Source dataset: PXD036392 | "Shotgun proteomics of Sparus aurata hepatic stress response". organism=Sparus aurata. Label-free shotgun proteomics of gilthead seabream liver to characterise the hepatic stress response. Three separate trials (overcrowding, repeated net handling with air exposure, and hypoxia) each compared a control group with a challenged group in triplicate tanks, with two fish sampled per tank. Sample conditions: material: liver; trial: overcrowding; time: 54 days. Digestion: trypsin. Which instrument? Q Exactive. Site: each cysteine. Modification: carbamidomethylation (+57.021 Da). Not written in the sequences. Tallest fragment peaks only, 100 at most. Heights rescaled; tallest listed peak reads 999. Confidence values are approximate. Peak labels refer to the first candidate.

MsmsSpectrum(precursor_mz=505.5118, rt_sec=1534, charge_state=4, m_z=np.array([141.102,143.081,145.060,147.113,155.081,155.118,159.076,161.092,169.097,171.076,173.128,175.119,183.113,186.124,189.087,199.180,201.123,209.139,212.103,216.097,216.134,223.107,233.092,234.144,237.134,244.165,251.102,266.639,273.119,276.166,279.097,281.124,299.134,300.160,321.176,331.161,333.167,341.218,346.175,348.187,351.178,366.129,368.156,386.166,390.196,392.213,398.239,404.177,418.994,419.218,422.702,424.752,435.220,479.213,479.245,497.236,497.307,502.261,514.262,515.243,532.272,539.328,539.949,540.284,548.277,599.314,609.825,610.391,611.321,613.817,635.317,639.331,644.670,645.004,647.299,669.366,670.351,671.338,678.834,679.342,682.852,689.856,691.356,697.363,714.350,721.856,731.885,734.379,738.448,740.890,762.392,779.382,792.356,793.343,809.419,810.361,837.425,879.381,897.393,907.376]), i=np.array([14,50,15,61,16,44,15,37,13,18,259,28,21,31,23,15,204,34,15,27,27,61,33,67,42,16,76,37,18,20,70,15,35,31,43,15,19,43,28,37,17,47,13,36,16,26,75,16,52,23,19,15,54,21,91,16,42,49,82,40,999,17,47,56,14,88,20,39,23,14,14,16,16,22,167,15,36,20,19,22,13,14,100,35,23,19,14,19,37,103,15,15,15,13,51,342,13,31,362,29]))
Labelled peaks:
740.890 y15^2
691.356 y14^2
479.245 y5
514.262 b15^3
234.144 y2
147.113 y1
540.284 y16^3 M+1
809.419 y16^2
539.949 y16^3
321.176 y3
161.092 y3^2
216.134 y2-H2O
392.213 y4
189.087 b2
714.350 b14^2
645.004 y19^3 M+1
679.342 b13^2 M+1
609.825 y13^2
678.834 b13^2
171.076 b2-H2O
644.670 y19^3
731.885 y15-H2O^2
635.317 b12^2
Interpretation: STNVHVYSRPGASAISASSK
Posterior probability: 99%
Lower-ranked matches: nothing close
Modifications: none
Chemical formula: C85H139N27O30
Mass error: -0.0 ppm
Bond coverage: 14 of 19
Probably mixed in: SGQQIVGPPK, charge 2, m/z 505.79; its peaks: b2 145.060, y2 244.165, b3 273.119, y3 341.218, y4 398.239, y5 497.307, y6 610.391, b7 670.351, y7 738.448